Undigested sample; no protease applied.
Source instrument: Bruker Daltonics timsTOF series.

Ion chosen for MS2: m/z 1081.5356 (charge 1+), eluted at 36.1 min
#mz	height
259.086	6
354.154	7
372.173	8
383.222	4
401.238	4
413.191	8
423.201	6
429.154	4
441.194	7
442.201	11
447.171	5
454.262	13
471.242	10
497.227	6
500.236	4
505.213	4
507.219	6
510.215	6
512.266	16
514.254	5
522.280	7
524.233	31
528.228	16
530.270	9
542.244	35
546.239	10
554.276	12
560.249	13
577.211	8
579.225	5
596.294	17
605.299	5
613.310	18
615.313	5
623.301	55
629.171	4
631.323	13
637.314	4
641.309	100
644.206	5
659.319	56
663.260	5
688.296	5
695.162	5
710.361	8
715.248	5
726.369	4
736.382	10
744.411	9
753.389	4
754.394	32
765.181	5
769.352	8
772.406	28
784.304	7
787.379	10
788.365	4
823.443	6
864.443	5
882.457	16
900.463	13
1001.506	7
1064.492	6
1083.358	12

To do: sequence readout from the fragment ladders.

Precursor: m/z 1081.5356; charge: 1+; neutral mass: 1080.528 Da.

y ladder (C-terminus first), start = water + proton (19.018):
y ion 522.280: +503.262 = a gap (residues unknown)
y ion 710.361: +188.081 = perhaps G + M, or S + T (order unknown)
y ion 823.443: +113.082 = L/I
Spacing between the final y ion and MH+: 258.09 = maybe E + E

b fragments, read from the N-terminus, starting with one proton (1.007):
b2 259.086: +258.079 = maybe E + E
b3 372.173: +113.087 = L/I
b5 560.249: +188.076 = perhaps G + M, or S + T (order unknown)
b6 659.319: +99.070 = V
b7 772.406: +113.087 = L/I
b8 900.463: +128.057 = Q
(MH+ - H2O) less the final b ion: 163.06 = Y

Putting the steps together: <258.079>L<188.076>VLQY. This is not a full sequence. L = Leu or Ile.

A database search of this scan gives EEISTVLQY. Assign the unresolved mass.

Gap 258.079 -> EE (258.085)
Gap 188.076 -> ST (188.080)
Its calculated mass is 1080.534 Da, and the precursor gives 1080.528.

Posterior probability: 99%
Annotation: 259.09: b(2), 372.17: b(3), 401.24: ISTV internal, 441.19: b(4)-H2O, 522.28: y(4), 542.24: b(5)-H2O, 560.25: b(5), 631.32: a(6), 641.31: b(6)-H2O, 659.32: b(6), 710.36: y(6), 744.41: a(7), 754.39: b(7)-H2O, 772.41: b(7), 823.44: y(7), 882.46: b(8)-H2O, 900.46: b(8), 1064.49: parent-NH3